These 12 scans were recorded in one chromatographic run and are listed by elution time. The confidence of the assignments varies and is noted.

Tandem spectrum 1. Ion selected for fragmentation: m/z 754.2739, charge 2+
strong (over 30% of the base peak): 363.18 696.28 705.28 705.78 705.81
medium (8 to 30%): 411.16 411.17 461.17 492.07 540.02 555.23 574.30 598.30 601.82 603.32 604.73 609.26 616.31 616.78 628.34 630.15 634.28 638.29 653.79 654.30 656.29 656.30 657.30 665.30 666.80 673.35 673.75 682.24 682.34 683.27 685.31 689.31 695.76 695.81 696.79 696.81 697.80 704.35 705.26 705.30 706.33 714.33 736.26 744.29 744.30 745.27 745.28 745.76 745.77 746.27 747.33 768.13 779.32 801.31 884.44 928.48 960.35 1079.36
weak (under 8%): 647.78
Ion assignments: none
Best match: none found

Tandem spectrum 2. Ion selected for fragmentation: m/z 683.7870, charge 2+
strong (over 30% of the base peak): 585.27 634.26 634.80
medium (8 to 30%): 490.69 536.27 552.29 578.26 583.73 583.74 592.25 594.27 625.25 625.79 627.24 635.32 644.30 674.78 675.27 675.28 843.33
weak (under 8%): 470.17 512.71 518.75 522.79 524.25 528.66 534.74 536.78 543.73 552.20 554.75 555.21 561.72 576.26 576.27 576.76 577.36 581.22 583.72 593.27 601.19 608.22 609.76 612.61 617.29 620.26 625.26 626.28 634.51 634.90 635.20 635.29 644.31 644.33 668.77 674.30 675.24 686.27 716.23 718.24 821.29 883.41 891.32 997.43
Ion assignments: y(7) (843.33), y(8)²⁺ (490.69), y(9)²⁺ (555.21), y(10)²⁺ (583.73), y(11)²⁺ (627.24), b(5) (524.25), y(10)-H3PO4²⁺ (534.74), y(11)-H3PO4²⁺ (578.26), b(6)-H3PO4 (593.27), b(10)-H3PO4 (997.43), precursor-H3PO4²⁺ (634.80), precursor-H2O²⁺ (674.78), precursor-NH3²⁺ (675.27)
Best match: LSGEHS(ph)ESSTPR, probability 45%; or LSGEHSESST(ph)PR, probability 20%; or LSGEHSESS(ph)TPR, probability 15%; or LSGEHSES(ph)STPR, probability 15%
Positional isomers that this scan does not fully resolve.

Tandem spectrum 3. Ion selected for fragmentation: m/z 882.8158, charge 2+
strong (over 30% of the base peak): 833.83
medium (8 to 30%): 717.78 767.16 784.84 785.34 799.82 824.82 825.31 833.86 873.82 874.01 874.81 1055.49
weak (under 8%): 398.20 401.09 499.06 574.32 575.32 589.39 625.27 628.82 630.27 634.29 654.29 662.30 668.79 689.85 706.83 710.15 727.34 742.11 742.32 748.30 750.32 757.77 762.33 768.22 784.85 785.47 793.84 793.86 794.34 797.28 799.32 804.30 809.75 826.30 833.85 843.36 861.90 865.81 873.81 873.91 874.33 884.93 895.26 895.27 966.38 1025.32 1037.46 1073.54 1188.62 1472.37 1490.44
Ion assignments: y(5) (574.32), y(9) (1055.49), y(11)²⁺ (634.29), y(12)²⁺ (717.78), y(13)²⁺ (799.32), b(5) (710.15), b(6) (767.16), b(7) (895.26), b(12) (1490.44), b(13)²⁺ (809.75), y(9)-H2O (1037.46), y(11)-H2O²⁺ (625.27), y(12)-H3PO4²⁺ (668.79), y(13)-H3PO4²⁺ (750.32), b(7)-H3PO4 (797.28), precursor-H3PO4²⁺ (833.83), precursor-H2O²⁺ (873.81)
Best match: S(ph)YS(ph)PDGKES(ph)PSDKK, probability 75%; or S(ph)YS(ph)PDGKESPS(ph)DKK, probability 15%; or S(ph)Y(ph)SPDGKES(ph)PSDKK, probability 5%
Positional isomers that this scan does not fully resolve.

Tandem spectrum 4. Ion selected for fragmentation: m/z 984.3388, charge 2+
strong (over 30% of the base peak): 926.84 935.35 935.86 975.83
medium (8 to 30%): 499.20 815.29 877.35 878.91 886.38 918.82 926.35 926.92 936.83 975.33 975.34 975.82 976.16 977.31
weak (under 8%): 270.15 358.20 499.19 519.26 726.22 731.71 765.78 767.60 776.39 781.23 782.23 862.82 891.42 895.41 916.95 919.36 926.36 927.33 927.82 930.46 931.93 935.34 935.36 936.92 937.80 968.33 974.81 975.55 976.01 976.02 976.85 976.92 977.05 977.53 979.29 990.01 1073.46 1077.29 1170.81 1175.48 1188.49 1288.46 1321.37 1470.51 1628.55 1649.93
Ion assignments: y(4) (499.19), b(4) (519.26), b(6) (776.39), b(7) (891.42), y(8)-H3PO4 (979.29), y(13)-H3PO4 (1628.55), precursor-H3PO4²⁺ (935.35), precursor-H2O²⁺ (975.33), precursor-NH3²⁺ (975.82), precursor-H3PO4²⁺+i (935.86)
Best match: QINYKEDS(ph)ES(ph)DGS(ph)QK, probability 85%; or other, probability 15%

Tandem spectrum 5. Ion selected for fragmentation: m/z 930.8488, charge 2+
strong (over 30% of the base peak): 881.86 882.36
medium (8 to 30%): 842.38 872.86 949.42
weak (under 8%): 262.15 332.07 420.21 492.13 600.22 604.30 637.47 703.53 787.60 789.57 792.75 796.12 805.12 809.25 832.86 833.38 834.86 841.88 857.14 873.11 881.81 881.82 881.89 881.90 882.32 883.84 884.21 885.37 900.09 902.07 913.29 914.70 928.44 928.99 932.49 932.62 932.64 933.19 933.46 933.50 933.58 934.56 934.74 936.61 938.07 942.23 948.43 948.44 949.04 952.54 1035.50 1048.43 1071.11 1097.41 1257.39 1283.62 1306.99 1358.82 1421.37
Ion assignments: none
Best match: no confident match

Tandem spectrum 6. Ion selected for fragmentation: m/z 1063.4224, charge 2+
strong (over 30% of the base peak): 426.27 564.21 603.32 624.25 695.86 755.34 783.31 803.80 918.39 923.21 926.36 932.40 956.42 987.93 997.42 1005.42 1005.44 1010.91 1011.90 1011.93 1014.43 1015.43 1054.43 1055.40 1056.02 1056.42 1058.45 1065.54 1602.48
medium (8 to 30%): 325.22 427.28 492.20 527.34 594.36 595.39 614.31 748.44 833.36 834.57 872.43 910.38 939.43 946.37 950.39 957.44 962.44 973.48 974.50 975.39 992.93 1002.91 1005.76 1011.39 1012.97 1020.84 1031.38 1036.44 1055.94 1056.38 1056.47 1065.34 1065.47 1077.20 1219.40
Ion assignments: y(5) (492.20), y(10) (1055.40), b(3) (325.22), b(4) (426.27), b(17)²⁺ (975.39), b(18)²⁺ (1010.91), b(6)-H3PO4 (594.36), b(8)-H2O (872.43), b(9)-H3PO4 (973.48), b(15)-H3PO4²⁺ (833.36), precursor-H3PO4²⁺ (1014.43), precursor-H2O²⁺ (1054.43), int PTS(ph)PT (564.21)
Best match: KPVTVS(ph)PTT(ph)PTS(ph)PTEGEAS, probability 45%; or KPVTVS(ph)PT(ph)TPTS(ph)PTEGEAS, probability 30%; or other, probability 25%
Positional isomers that this scan does not fully resolve.

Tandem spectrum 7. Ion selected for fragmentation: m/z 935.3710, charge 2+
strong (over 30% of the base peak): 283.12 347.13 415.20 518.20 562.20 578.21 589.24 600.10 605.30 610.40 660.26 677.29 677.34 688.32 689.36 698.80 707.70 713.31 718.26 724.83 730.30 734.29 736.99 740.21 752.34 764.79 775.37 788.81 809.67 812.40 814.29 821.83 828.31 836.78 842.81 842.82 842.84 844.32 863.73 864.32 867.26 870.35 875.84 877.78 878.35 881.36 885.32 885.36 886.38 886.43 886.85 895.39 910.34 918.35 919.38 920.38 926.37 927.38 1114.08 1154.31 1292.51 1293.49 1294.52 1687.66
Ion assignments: y(3) (518.20), y(5) (688.32), y(7) (919.38), y(10) (1292.51), y(14)²⁺ (842.82), y(15)²⁺ (878.35), b(7) (677.29), b(7)-NH3 (660.26), precursor-H3PO4²⁺ (886.38), precursor-H2O²⁺ (926.37)
Best match: NAN(deam)GGYVC(cam)NAC(cam)GLY(ph)QK, probability 30%; or other, probability 70%

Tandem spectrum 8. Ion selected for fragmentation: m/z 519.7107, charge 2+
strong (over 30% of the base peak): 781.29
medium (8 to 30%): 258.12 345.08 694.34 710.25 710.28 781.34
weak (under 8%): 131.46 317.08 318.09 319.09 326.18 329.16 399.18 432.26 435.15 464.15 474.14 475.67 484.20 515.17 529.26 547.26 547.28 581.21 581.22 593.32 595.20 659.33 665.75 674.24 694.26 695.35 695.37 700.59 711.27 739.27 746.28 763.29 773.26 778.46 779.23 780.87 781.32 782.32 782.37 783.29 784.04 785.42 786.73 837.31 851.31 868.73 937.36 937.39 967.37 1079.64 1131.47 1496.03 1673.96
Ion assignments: y(3) (581.21), y(4) (710.25), y(5) (781.29), y(6) (967.37), b(2) (258.12), b(3) (329.16), y(6)-NH3²⁺ (475.67)
Best match: AWAEY(ph)YR, probability 55%; or AWAEYY(ph)R, probability 35%
Positional isomers that this scan does not fully resolve.

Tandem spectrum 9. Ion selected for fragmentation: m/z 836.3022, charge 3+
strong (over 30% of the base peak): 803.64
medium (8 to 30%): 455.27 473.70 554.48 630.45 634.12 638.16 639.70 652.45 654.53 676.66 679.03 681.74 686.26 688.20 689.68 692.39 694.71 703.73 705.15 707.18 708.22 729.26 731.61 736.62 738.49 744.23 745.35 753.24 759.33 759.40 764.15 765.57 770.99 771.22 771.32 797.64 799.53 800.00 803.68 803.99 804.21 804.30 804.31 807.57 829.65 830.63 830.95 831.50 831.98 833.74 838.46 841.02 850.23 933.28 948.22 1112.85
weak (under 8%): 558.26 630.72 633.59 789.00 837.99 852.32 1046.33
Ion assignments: y(6) (759.40), b(10)²⁺ (688.20), b(16)²⁺ (1046.33), y(9)-NH3²⁺ (558.26), b(4)-H3PO4 (455.27), b(7)-H3PO4 (852.32), b(7)-NH3 (933.28), b(11)-H3PO4²⁺ (703.73), precursor-H3PO4³⁺ (803.64), precursor-NH3³⁺ (830.63)
Best match: RKTS(ph)S(ph)DDES(ph)EEDEDDLLQR, probability 50%; or RKT(ph)SS(ph)DDES(ph)EEDEDDLLQR, probability 15%; or RKT(ph)S(ph)SDDES(ph)EEDEDDLLQR, probability 10%; or other, probability 25%
Positional isomers that this scan does not fully resolve.

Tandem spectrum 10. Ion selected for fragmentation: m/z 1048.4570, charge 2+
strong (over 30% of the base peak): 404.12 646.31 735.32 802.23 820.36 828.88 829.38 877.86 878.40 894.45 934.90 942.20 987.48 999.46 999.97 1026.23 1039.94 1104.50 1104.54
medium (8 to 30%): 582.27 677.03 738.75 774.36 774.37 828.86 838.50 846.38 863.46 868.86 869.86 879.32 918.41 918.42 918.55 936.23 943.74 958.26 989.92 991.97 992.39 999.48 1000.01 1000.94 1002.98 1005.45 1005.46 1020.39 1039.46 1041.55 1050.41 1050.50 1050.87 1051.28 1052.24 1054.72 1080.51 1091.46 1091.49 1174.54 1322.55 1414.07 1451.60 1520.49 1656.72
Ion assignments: y(6) (646.31), y(7) (774.36), y(9) (918.42), y(10) (1005.45), y(11) (1104.50), y(16)²⁺ (877.86), b(8) (992.39), b(9) (1091.46), b(12) (1322.55), y(16)-H3PO4 (1656.72), y(16)-H3PO4²⁺ (828.88), y(16)-H2O²⁺ (868.86), y(18)-H2O²⁺ (989.92), b(10)-H3PO4 (1080.51), precursor-H3PO4²⁺ (999.48), precursor-H2O²⁺ (1039.46), precursor-NH3²⁺ (1039.94), y(16)-H3PO4²⁺+i (829.38)
Best match: VELPS(ph)EEQVSGSQGPSEEK, probability 85%; or other, probability 15%

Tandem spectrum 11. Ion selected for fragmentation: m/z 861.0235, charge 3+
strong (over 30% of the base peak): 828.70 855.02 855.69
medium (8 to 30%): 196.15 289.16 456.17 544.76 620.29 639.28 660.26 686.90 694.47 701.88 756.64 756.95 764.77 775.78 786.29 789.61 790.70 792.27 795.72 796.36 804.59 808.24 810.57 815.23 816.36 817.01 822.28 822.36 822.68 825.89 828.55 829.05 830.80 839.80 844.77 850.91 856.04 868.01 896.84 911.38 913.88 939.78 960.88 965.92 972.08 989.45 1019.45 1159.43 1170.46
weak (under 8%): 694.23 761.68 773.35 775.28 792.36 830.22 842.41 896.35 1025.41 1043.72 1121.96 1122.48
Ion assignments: y(7)²⁺ (456.17), y(10)²⁺ (660.26), y(12)²⁺ (775.28), y(13)²⁺ (839.80), y(14)²⁺ (896.35), y(18)²⁺ (1170.46), y(13)-H2O²⁺ (830.80), y(15)-H3PO4²⁺ (911.38), b(6)-NH3 (773.35), b(14)-H3PO4²⁺ (850.91), precursor-H2O³⁺ (855.02), y(12)²⁺+i (775.78), y(14)²⁺+i (896.84)
Best match: QLEYQQLEDDKLS(ph)QKS(ph)SSS(ph)K, probability 20%; or QLEYQQLEDDKLS(ph)QKSS(ph)SS(ph)K, probability 15%; or QLEYQQLEDDKLS(ph)QKSSS(ph)S(ph)K, probability 5%; or QLEYQQLEDDKLSQKS(ph)S(ph)SS(ph)K, probability 5%; or other, probability 55%
Positional isomers that this scan does not fully resolve.

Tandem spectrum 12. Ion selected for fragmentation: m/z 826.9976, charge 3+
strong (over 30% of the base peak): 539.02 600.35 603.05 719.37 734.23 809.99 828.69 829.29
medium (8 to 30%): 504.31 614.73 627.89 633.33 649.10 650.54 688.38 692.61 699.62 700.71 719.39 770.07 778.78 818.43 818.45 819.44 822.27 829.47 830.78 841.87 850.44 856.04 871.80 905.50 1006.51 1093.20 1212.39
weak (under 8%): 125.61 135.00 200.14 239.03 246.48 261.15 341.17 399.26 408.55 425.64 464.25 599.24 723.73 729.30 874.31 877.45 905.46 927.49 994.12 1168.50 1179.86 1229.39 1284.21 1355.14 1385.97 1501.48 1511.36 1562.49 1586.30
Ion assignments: y(6) (719.37), y(7) (818.43), y(8) (905.46), y(9) (1006.51), y(15)²⁺ (841.87), b(11) (1229.39), b(11)-NH3 (1212.39)
Best match: PS(ph)VFGNDSDDDDETSVSESLQR, probability 70%; or PSVFGNDS(ph)DDDDETSVSESLQR, probability 20%
Positional isomers that this scan does not fully resolve.

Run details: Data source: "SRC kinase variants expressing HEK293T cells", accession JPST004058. Organism of origin: Homo sapiens. Sample details: strain: HEK293T; material: cell lysate; extract: TiO2 phosphopeptide enrichment. The proteins had been digested by trypsin.